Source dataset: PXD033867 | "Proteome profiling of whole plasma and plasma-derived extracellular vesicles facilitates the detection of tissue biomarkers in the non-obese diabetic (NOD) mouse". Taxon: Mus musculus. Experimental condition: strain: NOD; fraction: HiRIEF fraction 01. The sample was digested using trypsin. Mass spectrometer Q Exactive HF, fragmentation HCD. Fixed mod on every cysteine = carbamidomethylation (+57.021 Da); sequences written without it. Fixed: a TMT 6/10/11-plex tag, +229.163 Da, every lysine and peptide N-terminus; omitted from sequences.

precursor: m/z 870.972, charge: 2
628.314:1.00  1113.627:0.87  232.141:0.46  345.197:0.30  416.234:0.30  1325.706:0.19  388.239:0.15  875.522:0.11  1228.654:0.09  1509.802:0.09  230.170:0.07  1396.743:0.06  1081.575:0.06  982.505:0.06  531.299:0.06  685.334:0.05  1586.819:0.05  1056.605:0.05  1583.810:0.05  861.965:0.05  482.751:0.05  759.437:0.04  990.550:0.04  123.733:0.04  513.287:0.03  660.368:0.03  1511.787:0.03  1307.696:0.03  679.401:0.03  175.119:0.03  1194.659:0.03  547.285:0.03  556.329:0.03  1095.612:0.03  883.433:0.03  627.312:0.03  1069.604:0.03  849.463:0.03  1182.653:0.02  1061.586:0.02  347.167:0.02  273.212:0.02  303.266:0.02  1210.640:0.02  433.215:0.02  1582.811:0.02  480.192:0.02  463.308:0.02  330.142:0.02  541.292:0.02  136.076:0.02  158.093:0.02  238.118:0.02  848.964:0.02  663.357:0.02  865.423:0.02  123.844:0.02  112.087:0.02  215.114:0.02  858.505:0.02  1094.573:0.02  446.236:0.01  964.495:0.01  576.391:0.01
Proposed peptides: {"DAPDGPTVVLTVDGR": "99%"}
PTMs: only the fixed ones
Intensity explained: 83%
Backbone bonds with an ion: 13 of 14
Source protein: Coagulation factor XII (F12, Q80YC5)
Position in protein: 31-45
Precursor neutral mass: 1739.929 Da
Order not fixed by the main ion series: P6-T7
Assignments:
628.314:1.00(b4)  1113.627:0.87(y11)  232.141:0.46(y2)  345.197:0.30(b1)  416.234:0.30(b2)  1325.706:0.19(y13)  388.239:0.15(a2)  875.522:0.11(?)  1228.654:0.09(y12)  1509.802:0.09(b13)  230.170:0.07(tag ion)  1396.743:0.06(y14)  1081.575:0.06(b9)  982.505:0.06(b8)  531.299:0.06(?)  685.334:0.05(b5)  1586.819:0.05(?)  1056.605:0.05(y10)  1583.810:0.05(?)  861.965:0.05(precursor-H2O 2+)  482.751:0.05(?)  759.437:0.04(y7)  990.550:0.04(?)  123.733:0.04(?)  513.287:0.03(b3)  660.368:0.03(y6)  1511.787:0.03(?)  1307.696:0.03(y13-H2O)  679.401:0.03(?)  175.119:0.03(y1)  1194.659:0.03(b10)  547.285:0.03(y5)  556.329:0.03(?)  1095.612:0.03(y11-H2O)  883.433:0.03(b7)  627.312:0.03(?)  1069.604:0.03(?)  849.463:0.03(?)  1182.653:0.02(?)  1061.586:0.02(?)  347.167:0.02(y3)  273.212:0.02(?)  303.266:0.02(?)  1210.640:0.02(y12-H2O)  433.215:0.02(?)  1582.811:0.02(?)  480.192:0.02(?)  463.308:0.02(?)  330.142:0.02(y3-NH3)  541.292:0.02(?)  136.076:0.02(?)  158.093:0.02(y1-NH3)  238.118:0.02(?)  848.964:0.02(?)  663.357:0.02(y13 2+)  865.423:0.02(b7-H2O)  123.844:0.02(?)  112.087:0.02(imm(R-NH3))  215.114:0.02(y2-NH3)  858.505:0.02(y8)  1094.573:0.02(?)  446.236:0.01(y4)  964.495:0.01(b8-H2O)  576.391:0.01(?)